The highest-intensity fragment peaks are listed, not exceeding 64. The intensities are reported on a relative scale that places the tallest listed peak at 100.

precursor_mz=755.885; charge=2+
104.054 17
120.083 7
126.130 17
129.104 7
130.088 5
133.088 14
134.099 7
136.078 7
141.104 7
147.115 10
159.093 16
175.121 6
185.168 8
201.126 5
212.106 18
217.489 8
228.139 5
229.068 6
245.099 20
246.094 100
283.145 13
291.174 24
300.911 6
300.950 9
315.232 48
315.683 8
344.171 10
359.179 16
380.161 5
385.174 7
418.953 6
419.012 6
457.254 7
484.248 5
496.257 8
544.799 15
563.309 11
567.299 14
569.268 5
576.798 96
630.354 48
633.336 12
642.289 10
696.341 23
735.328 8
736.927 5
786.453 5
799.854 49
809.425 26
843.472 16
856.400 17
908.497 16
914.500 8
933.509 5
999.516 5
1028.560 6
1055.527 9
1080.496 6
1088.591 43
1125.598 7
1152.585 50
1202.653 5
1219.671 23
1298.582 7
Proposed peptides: {"MNLPM(ox)VIEAYASR": 0.99}
PTMs: oxidation on M5
Elemental formula: C65H107N17O20S2
Intensity explained: 47%
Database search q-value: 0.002
Termini: one end was not made by the enzyme
Annotation: y1 at 175.121, y4 at 496.257, y5 at 567.299, y6 at 696.341, y7 at 809.425, y8 at 908.497, y9 at 1055.527, y10 at 1152.585, y10^2+ at 576.798, y11^2+ at 633.336, b2 at 246.094, b3 at 359.179, y10-CH4SO at 1088.591, y10-CH4SO^2+ at 544.799, b2-NH3 at 229.068, int. PM(ox)V at 344.171, int. LPM(ox)V at 457.254, M immonium at 104.054, Y immonium at 136.078

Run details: Recorded for this sample: material: bacterial cells; medium: meat simulation medium; time: exponential growth phase. The sample was digested using trypsin. Spectra were acquired by HCD fragmentation; the instrument was Q Exactive HF-X.